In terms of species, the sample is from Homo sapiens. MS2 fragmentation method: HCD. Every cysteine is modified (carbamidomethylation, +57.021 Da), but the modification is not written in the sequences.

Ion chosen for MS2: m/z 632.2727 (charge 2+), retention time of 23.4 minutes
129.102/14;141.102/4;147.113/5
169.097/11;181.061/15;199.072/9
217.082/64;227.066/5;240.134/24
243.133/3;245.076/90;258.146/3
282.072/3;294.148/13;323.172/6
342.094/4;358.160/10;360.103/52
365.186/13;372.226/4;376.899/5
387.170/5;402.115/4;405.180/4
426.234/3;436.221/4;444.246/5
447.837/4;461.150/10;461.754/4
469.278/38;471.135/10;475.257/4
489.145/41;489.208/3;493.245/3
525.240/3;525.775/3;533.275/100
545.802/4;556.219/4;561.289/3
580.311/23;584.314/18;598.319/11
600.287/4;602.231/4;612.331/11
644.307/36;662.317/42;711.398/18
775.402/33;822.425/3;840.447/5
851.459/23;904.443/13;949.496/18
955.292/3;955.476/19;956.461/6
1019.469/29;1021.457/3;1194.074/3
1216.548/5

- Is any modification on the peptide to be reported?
  Yes (oxidation on M10).

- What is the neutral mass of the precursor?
  It comes to 1262.531 Da, via (m/z − 1.00728) × 2.

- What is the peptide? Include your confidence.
  DEDEIEPAAM(+15.99)K
P(correct): 0.99
Runners-up: none found

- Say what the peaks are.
  533.28	y(5)
245.08	b(2)
217.08	a(2)
360.10	b(3)
662.32	y(6)
489.15	b(4)
469.28	y(5)-CH4SO
644.31	y(6)-H2O
775.40	y(7)
1019.47	y(9)
240.13	internal PAA
955.48	y(9)-CH4SO
711.40	y(7)-CH4SO
129.10	y(1)-H2O
294.15	y(2)
904.44	y(8)
365.19	y(3)
598.32	y(6)-CH4SO
169.10	internal PA
471.14	b(4)-H2O
461.15	a(4)
358.16	internal DEI
840.45	y(8)-CH4SO
387.17	internal PAAM(+15.99)
147.11	y(1)
227.07	b(2)-H2O
436.22	y(4)
342.09	b(3)-H2O
141.10	internal PA-CO
372.23	y(4)-CH4SO
602.23	b(5)
243.13	internal EI

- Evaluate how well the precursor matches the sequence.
  The m/z should be 632.2741 in theory, so the error is -2.2 ppm.

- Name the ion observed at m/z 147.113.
  That peak, m/z 147.113, is y(1): the last residue (K), charge 1+.

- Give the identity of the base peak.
  You are looking at y(5) at m/z 533.275, which corresponds to the last 5 residues (PAAMK), charge 1+.

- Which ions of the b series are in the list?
  b2, b3, b4 and b5.